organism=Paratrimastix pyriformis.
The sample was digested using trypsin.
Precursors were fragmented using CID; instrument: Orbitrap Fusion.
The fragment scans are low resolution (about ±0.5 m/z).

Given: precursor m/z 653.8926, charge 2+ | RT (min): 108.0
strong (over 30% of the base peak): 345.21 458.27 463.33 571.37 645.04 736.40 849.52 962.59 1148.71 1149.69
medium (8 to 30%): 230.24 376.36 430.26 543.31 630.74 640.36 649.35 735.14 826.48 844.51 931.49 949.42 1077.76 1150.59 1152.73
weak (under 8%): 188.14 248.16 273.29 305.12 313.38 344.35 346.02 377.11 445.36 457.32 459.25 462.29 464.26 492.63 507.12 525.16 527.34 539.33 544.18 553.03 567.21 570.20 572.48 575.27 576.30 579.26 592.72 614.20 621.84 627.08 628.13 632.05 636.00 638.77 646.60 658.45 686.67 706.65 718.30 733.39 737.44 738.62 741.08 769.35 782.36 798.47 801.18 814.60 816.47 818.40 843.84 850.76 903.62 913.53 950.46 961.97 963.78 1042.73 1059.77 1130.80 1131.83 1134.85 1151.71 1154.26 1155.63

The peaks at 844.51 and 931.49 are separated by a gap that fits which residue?
The separation is 86.98, consistent with serine (S) at residue mass 87.03.

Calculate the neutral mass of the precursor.
The calculation (m/z − 1.00728) × 2 returns 1305.771 Da.

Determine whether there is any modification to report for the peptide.
Yes, record a TMT 6/10/11-plex tag on the N-terminus and a TMT 6/10/11-plex tag on K7.

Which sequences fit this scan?
[+229.1629]-DLISWSK[+229.1629] [99%]

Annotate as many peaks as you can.
b1 (345.21), y1 (376.36), a2 (430.26), b2 (458.27), b2 iso1 (459.25), y2 (463.33), y2 iso1 (464.26), a3 (543.31), b3 (571.37), b3 iso1 (572.48), b4-H2O (640.36), p-H2O^2 (645.04), y3 (649.35), b4 (658.45), y4 (736.40), y4 iso1 (737.44), a5 (816.47), b5-H2O (826.48), b5 (844.51), y5 (849.52), b6 (931.49), y6 (962.59), y6 iso1 (963.78)

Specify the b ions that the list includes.
b1, b2, b3, b4, b5 and b6.

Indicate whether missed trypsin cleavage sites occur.
None were missed.

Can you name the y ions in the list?
y1, y2, y3, y4, y5 and y6.